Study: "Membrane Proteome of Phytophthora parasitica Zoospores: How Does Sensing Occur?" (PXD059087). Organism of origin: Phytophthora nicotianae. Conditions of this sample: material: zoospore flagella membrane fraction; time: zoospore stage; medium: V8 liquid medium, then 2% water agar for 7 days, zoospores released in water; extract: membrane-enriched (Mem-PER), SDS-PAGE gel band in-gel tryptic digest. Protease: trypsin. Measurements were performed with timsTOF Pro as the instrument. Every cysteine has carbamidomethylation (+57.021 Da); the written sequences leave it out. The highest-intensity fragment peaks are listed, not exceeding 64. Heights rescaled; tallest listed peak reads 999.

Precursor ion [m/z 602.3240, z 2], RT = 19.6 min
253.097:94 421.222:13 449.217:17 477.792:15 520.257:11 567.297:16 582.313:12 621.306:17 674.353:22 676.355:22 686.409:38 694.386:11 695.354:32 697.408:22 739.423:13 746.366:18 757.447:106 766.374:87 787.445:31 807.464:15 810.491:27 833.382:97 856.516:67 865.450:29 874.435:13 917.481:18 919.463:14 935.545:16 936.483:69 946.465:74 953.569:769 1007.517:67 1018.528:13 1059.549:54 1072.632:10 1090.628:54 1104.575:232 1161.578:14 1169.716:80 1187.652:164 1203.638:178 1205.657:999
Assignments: 766.374 [y7+]; 865.450 [y8+]; 936.483 [y9+]; 1007.517 [y10+]; 1104.575 [y11+]; 919.463 [y9-NH3+]; 1203.638 [prec+]
Sequences that fit:
1) VPAAVAQEFSGK | 90%
Calculated mass: 1202.6295 Da
Matched intensity: 18%
Cleavages seen: 5 of 11
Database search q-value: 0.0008
Observed mass: 1202.633 Da